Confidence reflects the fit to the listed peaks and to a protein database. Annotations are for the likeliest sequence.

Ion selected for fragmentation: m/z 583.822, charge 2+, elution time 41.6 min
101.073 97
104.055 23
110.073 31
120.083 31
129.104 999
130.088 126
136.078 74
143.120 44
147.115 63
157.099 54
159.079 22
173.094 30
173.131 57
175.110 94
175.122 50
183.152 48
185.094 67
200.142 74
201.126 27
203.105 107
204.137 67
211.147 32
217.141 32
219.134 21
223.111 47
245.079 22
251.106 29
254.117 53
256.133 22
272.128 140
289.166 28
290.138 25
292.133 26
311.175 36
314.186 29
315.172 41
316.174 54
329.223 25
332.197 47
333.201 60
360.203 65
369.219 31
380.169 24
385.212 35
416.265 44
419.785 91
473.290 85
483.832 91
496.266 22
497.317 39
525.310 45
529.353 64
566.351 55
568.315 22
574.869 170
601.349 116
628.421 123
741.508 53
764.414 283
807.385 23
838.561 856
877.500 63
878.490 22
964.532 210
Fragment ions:
- 764.41: y(6)
- 964.53: y(8)
- 272.13: b(3)-H2O
- 601.35: y(5)
- 203.11: b(2)
- 101.07: imm(Q)
- 175.11: a(2)
- 473.29: y(4)
- 136.08: imm(Y)
- 185.09: b(2)-H2O
- 360.20: y(3)
- 877.50: y(7)
- 175.12: y(1)
- 385.21: b(4)-H2O
- 289.17: y(2)
- 290.14: b(3)
What it could be:
1. TTSIYQLANR, confident, 99%
Chemical formula: C50H83N15O17; Intensity explained: 28%; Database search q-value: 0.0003; Measured neutral mass: 1165.629 Da; Residues whose order the peaks leave open: none

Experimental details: Experimental condition: material: bacterial cells; medium: meat simulation medium; time: exponential growth phase. The peptides result from digestion with trypsin. Fragmentation by HCD; spectra measured on Q Exactive HF-X.